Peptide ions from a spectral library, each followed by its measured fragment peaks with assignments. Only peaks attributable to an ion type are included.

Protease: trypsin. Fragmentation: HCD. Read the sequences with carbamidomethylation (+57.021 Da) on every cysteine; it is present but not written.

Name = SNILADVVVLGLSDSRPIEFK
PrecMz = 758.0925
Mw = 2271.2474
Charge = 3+
m/z	Rel. Int.	annotation
185.056	0.11	b(2)-NH3
199.180	0.06	int. IL-CO
202.082	1.00	b(2)
227.176	0.05	int. IL
286.142	0.10	int. ADV
287.175	0.07	a(3)
294.182	0.10	y(2)
300.155	0.11	int. LAD
314.171	0.12	int. DVV
315.167	0.34	b(3)
385.210	0.14	int. ADVV
399.225	0.09	int. LADV
413.240	0.09	int. ILAD
428.250	0.06	b(4)
633.365	0.06	y(5)
681.375	0.10	y(12) 2+
730.910	0.10	y(13) 2+
780.447	0.08	y(14) 2+
780.943	0.09	y(14) 2+ isotope
829.982	0.08	y(15) 2+
876.490	0.15	y(7)
887.491	0.09	y(16) 2+
923.018	0.14	y(17) 2+
979.557	0.10	y(18) 2+
1078.558	0.15	y(9)
1191.641	0.06	y(10)
1248.660	0.40	y(11)
1361.757	0.27	y(12)
1460.824	0.17	y(13)
//
Posterior probability: 99%